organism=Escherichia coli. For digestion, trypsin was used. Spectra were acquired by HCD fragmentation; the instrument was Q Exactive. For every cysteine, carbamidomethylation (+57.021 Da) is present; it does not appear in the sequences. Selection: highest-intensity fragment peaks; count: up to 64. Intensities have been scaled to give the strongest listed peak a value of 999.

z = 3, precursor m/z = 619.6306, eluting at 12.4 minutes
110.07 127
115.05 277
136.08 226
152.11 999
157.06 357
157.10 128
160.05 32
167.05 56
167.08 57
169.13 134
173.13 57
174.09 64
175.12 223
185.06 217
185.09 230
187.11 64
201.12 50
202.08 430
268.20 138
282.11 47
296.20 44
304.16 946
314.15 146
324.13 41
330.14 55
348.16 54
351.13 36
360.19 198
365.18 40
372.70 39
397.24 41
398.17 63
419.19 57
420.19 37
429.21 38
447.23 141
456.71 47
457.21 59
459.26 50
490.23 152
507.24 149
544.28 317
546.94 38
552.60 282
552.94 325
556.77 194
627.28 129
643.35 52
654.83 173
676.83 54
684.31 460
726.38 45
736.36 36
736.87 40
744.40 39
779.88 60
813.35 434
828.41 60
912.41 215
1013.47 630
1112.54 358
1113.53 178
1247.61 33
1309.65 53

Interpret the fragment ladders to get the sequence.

In neutral form, the 3+ precursor at m/z 619.6306 has a mass of 1855.870 Da.

The y ladder begins at 19.018 (water plus a proton) and is read from the C-terminus:
y1 175.12: +156.10 = R
y2 304.16: +129.04 = E
y3 419.19: +115.03 = D
y4 490.23: +71.04 = A
y5 627.28: +137.05 = H
y6 684.31: +57.03 = G
y7 813.35: +129.04 = E
y8 912.41: +99.06 = V
y9 1013.47: +101.06 = T
y10 1112.54: +99.07 = V
From the end of the y ladder to the whole peptide (MH+): 744.34 = a gap, left open

Together the steps give [744.34]VTVEGHADER, with each open stretch written as its mass.

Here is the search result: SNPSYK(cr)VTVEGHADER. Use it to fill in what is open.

The gap of 744.34 is SNPSYK(cr), calculated 744.344.
Peptide mass: 1855.870 Da (calculated).

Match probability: 0.99
Peak annotations: H immonium 110.07 | Y immonium 136.08 | PS-CO internal 157.10 | PS-H2O internal 167.08 | VT-CO internal 173.13 | a(2) 174.09 | y(1) 175.12 | b(2)-NH3 185.06 | PS internal 185.09 | VT internal 201.12 | b(2) 202.08 | K(cr)V-CO internal 268.20 | b(3)-NH3 282.11 | K(cr)V internal 296.20 | y(2) 304.16 | y(5)++ 314.15 | EGH internal 324.13 | PSY-H2O internal 330.14 | PSY internal 348.16 | YK(cr) internal 360.19 | K(cr)VT internal 397.24 | y(7)-H2O++ 398.17 | y(3) 419.19 | SYK(cr) internal 447.23 | y(8)++ 456.71 | YK(cr)V internal 459.26 | y(4) 490.23 | y(9)++ 507.24 | PSYK(cr) internal 544.28 | y(14)+++ 552.60 | y(14)+++ M+1 552.94 | y(10)++ 556.77 | y(5) 627.28 | PSYK(cr)V internal 643.35 | y(11)++ 654.83 | y(6) 684.31 | y(12)++ 736.36 | y(12)++ M+1 736.87 | PSYK(cr)VT internal 744.40 | y(13)++ 779.88 | y(7) 813.35 | y(14)++ 828.41 | y(8) 912.41 | y(9) 1013.47 | y(10) 1112.54